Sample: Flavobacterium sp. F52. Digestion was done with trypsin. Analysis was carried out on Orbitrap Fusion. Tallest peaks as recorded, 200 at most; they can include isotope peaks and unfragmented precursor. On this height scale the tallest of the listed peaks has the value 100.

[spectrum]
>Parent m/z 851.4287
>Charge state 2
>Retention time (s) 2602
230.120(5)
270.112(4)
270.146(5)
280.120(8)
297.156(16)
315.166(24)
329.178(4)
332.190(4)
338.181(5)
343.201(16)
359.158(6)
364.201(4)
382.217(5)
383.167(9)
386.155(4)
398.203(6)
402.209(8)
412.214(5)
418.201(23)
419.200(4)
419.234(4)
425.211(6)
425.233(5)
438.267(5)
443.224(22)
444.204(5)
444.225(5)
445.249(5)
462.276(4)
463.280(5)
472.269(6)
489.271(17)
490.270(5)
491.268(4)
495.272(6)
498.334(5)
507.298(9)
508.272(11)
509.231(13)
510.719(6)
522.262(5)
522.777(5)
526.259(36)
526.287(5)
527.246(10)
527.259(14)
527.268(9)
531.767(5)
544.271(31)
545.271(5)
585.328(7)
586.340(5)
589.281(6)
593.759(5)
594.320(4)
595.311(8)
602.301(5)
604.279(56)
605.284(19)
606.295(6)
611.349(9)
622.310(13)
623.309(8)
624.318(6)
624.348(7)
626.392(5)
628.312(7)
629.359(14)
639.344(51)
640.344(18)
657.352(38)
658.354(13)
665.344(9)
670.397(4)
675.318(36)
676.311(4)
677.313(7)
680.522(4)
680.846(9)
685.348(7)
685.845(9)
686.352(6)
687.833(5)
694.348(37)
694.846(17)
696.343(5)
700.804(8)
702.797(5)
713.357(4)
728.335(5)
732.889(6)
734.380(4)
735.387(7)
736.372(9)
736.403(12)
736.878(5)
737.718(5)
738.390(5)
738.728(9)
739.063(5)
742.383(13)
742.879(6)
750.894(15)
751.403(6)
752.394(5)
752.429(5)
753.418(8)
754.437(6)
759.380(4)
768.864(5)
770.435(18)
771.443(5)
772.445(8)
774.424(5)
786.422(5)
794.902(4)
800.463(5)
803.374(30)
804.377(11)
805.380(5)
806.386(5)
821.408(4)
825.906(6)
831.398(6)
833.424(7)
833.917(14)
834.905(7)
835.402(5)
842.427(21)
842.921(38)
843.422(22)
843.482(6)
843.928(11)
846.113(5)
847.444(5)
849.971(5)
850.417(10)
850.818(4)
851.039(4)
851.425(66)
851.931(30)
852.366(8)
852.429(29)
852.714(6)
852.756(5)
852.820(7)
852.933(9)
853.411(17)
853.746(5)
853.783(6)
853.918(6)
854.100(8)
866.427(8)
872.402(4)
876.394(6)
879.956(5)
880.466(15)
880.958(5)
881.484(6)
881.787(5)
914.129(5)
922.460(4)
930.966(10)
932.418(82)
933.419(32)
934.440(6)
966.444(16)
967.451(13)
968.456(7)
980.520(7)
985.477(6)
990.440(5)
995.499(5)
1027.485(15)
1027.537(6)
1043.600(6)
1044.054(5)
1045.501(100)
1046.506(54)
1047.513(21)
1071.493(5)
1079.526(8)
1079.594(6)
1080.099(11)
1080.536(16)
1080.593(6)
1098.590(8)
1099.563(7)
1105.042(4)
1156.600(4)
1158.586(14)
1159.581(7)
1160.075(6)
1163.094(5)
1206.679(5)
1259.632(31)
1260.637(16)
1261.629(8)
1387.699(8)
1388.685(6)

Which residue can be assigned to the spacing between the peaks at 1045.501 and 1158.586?
The distance between the peaks is 113.085, which fits the residue mass of leucine or isoleucine (L/I), 113.084.

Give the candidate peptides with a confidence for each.
NSLQTIIEQAWENR
Chance of being right: 99%

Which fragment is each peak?
- 297.156: b3-H2O
- 315.166: b3
- 329.178: internal-SLQ
- 418.201: y3
- 425.211: b4-H2O
- 443.224: b4
- 444.225: b4 M+1
- 526.259: b5-H2O
- 527.246: b5-NH3
- 527.259: b5-H2O M+1
- 544.271: b5
- 545.271: b5 M+1
- 604.279: y4
- 605.284: y4 M+1
- 629.359: a6
- 639.344: b6-H2O
- 640.344: b6-H2O M+1
- 657.352: b6
- 658.354: b6 M+1
- 675.318: y5
- 685.348: y11-H2O++
- 685.845: y11-NH3++
- 686.352: y11-NH3++ M+1
- 694.348: y11++
- 694.846: y11++ M+1
- 742.383: y12-NH3++
- 742.879: y12-NH3++ M+1
- 750.894: y12++
- 752.429: b7-H2O
- 753.418: b7-NH3
- 770.435: b7
- 771.443: b7 M+1
- 803.374: y6
- 804.377: y6 M+1
- 805.380: y6 M+2
- 842.427: parent-H2O++
- 842.921: parent-NH3++
- 843.422: parent-NH3++ M+1
- 843.928: parent-NH3++ M+2
- 851.425: parent++
- 851.931: parent++ M+1
- 852.429: parent++ M+2
- 932.418: y7
- 933.419: y7 M+1
- 1027.485: y8-H2O
- 1027.537: b9
- 1045.501: y8
- 1046.506: y8 M+1
- 1047.513: y8 M+2
- 1098.590: b10
- 1158.586: y9
- 1159.581: y9 M+1
- 1259.632: y10
- 1260.637: y10 M+1
- 1387.699: y11

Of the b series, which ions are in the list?
b3, b4, b5, b6, b7, b9 and b10.